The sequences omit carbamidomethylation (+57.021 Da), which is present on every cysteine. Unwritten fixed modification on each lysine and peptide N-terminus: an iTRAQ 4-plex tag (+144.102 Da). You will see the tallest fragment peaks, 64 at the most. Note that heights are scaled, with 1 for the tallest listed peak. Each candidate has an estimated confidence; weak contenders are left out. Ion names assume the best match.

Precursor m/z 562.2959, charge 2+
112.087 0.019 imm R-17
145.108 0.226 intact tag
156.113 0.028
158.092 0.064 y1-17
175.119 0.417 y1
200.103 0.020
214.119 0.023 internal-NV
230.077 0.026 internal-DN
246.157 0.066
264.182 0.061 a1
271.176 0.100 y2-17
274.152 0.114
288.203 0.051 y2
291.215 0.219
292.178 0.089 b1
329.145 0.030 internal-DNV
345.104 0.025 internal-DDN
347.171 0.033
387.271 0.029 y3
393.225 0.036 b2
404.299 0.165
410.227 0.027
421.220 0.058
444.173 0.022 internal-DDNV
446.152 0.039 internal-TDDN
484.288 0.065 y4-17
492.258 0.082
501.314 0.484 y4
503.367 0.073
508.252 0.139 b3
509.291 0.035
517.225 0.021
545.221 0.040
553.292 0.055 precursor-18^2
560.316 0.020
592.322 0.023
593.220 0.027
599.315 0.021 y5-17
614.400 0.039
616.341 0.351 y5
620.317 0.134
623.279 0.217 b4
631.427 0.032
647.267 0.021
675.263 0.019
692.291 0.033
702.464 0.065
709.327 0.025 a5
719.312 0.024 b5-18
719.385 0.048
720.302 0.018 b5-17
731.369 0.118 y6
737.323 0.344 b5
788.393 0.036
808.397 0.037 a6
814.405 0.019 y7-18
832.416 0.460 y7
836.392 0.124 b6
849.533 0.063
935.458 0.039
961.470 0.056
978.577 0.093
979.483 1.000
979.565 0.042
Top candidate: FTDDNVLR [0.99]
PTMs: only the fixed ones | Molecular formula: C46[13C]3H78N13[15N]O16 | Calculated monoisotopic mass: 1122.5791 Da | Precursor error: -1.7 ppm | Bond coverage: 7 of 7 | Protein match: Tektin-3 (Tekt3, Q6X6Z7) | Location: 303-310 | Species: Mus musculus | Residues the ladder does not order: none

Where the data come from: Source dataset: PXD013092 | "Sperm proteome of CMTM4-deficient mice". The sample material stems from Mus musculus. Recorded for this sample: material: sperm; itraq mix: Cmtm4 knockout and wild type. Proteolysis: trypsin. Measurements were performed with Q Exactive as the instrument.